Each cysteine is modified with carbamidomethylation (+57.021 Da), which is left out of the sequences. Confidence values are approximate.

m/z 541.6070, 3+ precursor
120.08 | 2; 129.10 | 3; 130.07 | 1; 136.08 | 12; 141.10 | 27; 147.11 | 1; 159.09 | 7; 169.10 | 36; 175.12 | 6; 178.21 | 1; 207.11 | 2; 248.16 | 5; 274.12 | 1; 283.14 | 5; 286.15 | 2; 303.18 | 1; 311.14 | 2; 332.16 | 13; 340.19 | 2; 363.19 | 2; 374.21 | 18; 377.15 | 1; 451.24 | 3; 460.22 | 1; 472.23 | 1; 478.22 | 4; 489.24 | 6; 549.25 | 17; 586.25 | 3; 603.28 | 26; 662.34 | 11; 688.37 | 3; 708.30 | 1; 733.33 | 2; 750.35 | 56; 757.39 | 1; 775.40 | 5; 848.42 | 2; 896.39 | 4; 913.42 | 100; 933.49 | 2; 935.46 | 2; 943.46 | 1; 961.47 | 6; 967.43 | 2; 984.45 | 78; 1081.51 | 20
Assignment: YGKPLESWIADDTK (secure)
PTMs: none
Chemical formula: C74H111N17O24
Monoisotopic mass: 1621.7988 Da
Explained intensity: 19%
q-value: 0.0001
Residues the ladder does not order: Y1-E6
Interpreted peaks:
120.08 | 2 = ?; 129.10 | 3 = y1-H2O; 130.07 | 1 = ?; 136.08 | 12 = immonium Y; 141.10 | 27 = ?; 147.11 | 1 = y1; 159.09 | 7 = immonium W; 169.10 | 36 = ?; 175.12 | 6 = ?; 178.21 | 1 = ?; 207.11 | 2 = ?; 248.16 | 5 = y2; 274.12 | 1 = ?; 283.14 | 5 = ?; 286.15 | 2 = ?; 303.18 | 1 = ?; 311.14 | 2 = ?; 332.16 | 13 = b3-NH3; 340.19 | 2 = ?; 363.19 | 2 = y3; 374.21 | 18 = ?; 377.15 | 1 = ?; 451.24 | 3 = ?; 460.22 | 1 = ?; 472.23 | 1 = ?; 478.22 | 4 = y4; 489.24 | 6 = ?; 549.25 | 17 = y5; 586.25 | 3 = ?; 603.28 | 26 = ?; 662.34 | 11 = y6; 688.37 | 3 = b6; 708.30 | 1 = ?; 733.33 | 2 = ?; 750.35 | 56 = ?; 757.39 | 1 = b7-H2O; 775.40 | 5 = b7; 848.42 | 2 = y7; 896.39 | 4 = ?; 913.42 | 100 = ?; 933.49 | 2 = a8; 935.46 | 2 = ?; 943.46 | 1 = b8-H2O; 961.47 | 6 = b8; 967.43 | 2 = ?; 984.45 | 78 = ?; 1081.51 | 20 = ?

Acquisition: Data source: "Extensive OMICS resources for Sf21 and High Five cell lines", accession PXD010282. Species listed for the study: Spodoptera frugiperda and Trichoplusia ni. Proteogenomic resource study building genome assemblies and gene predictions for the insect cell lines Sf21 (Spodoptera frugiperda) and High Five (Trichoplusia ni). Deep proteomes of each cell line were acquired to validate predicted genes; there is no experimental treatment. Recorded for this sample: strain: High Five; material: cells; extract: tryptic peptides, high pH reversed-phase prefractionated; method: MaxQuant Andromeda peak list, HCD FTMS. The protease here was trypsin. Fragment m/z values are singly charged equivalents where a charge could be assigned, and as recorded otherwise.